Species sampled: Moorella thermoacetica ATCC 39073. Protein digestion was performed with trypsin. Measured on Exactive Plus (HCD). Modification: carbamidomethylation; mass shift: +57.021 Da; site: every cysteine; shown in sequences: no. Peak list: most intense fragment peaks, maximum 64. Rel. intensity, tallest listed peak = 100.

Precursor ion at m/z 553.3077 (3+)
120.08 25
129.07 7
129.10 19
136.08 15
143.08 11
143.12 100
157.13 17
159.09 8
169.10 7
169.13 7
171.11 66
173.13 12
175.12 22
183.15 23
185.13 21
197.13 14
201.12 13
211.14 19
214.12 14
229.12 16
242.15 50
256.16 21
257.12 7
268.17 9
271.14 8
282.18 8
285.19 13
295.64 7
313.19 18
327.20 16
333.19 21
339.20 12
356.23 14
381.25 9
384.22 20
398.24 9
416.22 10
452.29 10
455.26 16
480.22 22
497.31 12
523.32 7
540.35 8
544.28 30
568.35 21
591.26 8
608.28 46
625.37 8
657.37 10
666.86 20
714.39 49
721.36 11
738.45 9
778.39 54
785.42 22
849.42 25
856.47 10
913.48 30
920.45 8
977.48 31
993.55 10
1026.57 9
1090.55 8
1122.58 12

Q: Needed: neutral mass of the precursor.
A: 1656.901 Da, calculated as (m/z − 1.00728) × 3.

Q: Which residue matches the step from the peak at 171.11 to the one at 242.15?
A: Observed 71.04, residue mass 71.04, matched to alanine (A).

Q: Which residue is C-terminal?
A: Arginine, i.e. R.

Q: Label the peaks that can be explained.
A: 175.12 y1+ +R | 333.19 y3+ +GT | 480.22 y4+ +M[Oxidation] | 608.28 y5+ +Q | 721.36 y6+ +I | 778.39 y7+ +G | 849.42 y8+ +A | 977.48 y10+ +GA | 171.11 b2+ +GL | 242.15 b3+ +A | 313.19 b4+ +A | 384.22 b5+ +A | 497.31 b6+ +L | 568.35 b7+ +A | 738.45 b9+ +LG | 416.22 y4-CH4SO+ | 544.28 y5-CH4SO+ | 591.26 y5-NH3+ | 295.64 y5-H2O++ | 657.37 y6-CH4SO+ | 714.39 y7-CH4SO+ | 785.42 y8-CH4SO+ | 856.47 y9-CH4SO+ | 913.48 y10-CH4SO+ | 1026.57 y11-CH4SO+ | 143.12 a2+ | 285.19 a4+ | 356.23 a5+ | 540.35 a7+ | 129.07 GA internal | 143.08 AA internal | 157.13 LA-CO internal | 185.13 LA internal | 214.12 AAA internal | 256.16 LAA internal | 257.12 GAAG internal | 327.20 LAAA internal

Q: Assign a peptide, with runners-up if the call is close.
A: GLAAALALGAAGIQM[Oxidation]GTR
Probability: 0.99

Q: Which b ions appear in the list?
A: b2, b3, b4, b5, b6, b7 and b9.

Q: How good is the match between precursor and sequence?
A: That is an error of +1.9 ppm, since the calculated m/z is 553.3067.

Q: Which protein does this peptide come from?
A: Probable nitronate monooxygenase (Moth_0946, Q2RJX7), residues 177 to 194 (other genes whose proteins hold it: 2).

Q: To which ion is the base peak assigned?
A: m/z 143.12 is due to a2+, that is, the first 2 residues (GL), charge 1+, minus CO.